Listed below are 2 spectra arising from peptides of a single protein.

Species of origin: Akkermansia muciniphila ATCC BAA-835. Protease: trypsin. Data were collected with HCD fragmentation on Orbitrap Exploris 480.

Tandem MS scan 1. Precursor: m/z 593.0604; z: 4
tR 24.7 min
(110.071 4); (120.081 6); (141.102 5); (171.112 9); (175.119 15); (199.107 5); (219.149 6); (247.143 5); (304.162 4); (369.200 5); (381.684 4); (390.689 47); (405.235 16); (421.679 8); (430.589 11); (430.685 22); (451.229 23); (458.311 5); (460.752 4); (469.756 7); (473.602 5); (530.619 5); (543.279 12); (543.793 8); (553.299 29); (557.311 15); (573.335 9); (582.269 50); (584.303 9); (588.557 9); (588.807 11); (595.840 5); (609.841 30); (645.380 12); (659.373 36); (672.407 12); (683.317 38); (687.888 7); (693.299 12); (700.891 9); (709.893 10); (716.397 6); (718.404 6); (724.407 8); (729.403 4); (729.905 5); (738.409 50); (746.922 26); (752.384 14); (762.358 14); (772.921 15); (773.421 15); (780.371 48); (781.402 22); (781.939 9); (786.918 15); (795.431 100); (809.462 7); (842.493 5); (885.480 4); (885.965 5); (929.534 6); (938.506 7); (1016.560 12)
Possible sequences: {"RFAAYKRPDLVTGNPTMFER": "near certain"}
Peak labels:
120.081 Imm-F
171.112 internal PT-CO
175.119 y1
199.107 internal PT
304.162 y2
369.200 b9+++
381.684 y6-H2O++
390.689 y6++
451.229 y3
473.602 b12+++
530.619 b14+++
553.299 b9++
582.269 y4
588.557 precursor-H2O++++
588.807 precursor-NH3++++
609.841 b10++
659.373 b11++
683.317 y5
700.891 b12-H2O++
709.893 b12++
729.403 b13-H2O++
729.905 b13-H2O++ iso1
738.409 b13++
762.358 y6-H2O
780.371 y6
786.918 b14-NH3++
795.431 b14++
885.480 b16-H2O++
885.965 b16-NH3++
Probable co-eluting peptide: VFEHVDGILR (2+, m/z 592.82): b2 247.143, y4 458.311, y5 573.335, y6 672.407, y7 809.462, y8 938.506

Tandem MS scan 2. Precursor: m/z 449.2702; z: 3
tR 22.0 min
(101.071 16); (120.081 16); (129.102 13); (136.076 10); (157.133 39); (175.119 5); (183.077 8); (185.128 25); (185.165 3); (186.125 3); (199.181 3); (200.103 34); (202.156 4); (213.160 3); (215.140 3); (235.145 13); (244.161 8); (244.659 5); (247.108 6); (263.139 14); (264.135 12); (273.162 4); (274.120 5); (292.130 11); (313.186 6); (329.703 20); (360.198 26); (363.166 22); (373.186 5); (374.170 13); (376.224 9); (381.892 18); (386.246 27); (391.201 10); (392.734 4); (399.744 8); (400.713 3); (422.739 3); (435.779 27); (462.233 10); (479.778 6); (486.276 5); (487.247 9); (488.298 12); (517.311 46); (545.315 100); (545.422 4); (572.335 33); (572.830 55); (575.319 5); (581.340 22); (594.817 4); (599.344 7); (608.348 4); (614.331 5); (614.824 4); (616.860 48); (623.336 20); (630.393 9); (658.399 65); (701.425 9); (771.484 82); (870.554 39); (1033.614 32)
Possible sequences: {"IAQYVLLGKGGAR": "near certain"}
Peak labels:
101.071 Imm-Q
136.076 Imm-Y
157.133 a2
175.119 y1
185.128 b2
185.165 internal VL-CO
186.125 internal GK
200.103 internal AQ
213.160 internal VL
235.145 internal YV-CO
263.139 internal YV
264.135 internal QY-CO
273.162 y6++
292.130 internal QY
313.186 b3
329.703 y7++
360.198 y4
363.166 internal AQY
376.224 internal YVL
386.246 y8++
391.201 internal QYV
435.779 y9++
462.233 internal AQYV
488.298 y5
517.311 y10++
545.315 y6
572.830 y11-NH3++
575.319 b5
581.340 y11++
608.348 y12-NH3++
616.860 y12++
658.399 y7
771.484 y8
870.554 y9
1033.614 y10

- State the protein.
  Alpha-glucan phosphorylase (Amuc_0235, B2UMC9).

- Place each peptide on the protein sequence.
  IAQYVLLGKGGAR (159-171), RFAAYKRPDLVTGNPTMFER (357-376).

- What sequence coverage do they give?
  33 of the 554 residues, or 6%.